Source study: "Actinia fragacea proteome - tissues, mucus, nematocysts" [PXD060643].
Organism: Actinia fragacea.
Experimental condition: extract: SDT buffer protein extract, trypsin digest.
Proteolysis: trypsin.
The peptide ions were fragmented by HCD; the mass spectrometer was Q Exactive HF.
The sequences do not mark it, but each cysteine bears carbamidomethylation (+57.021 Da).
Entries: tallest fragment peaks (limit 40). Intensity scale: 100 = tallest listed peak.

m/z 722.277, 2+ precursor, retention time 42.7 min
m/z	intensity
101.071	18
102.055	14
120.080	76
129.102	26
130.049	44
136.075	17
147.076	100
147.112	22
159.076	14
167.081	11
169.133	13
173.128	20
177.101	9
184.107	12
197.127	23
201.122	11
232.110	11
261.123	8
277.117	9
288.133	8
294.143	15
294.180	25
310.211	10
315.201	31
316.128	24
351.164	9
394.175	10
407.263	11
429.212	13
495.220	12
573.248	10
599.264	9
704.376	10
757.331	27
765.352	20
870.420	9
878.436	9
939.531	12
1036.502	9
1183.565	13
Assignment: EAESCDCLQGFQ
Certainty: uncertain
Close rivals: none in contention
Measured neutral mass: 1442.539 Da
Identified fragments: immonium Q (101.071), a1 (102.055), immonium F (120.080), y1-NH3 (130.049), y1 (147.076), y2-NH3 (277.117), y2 (294.143), y3 (351.164)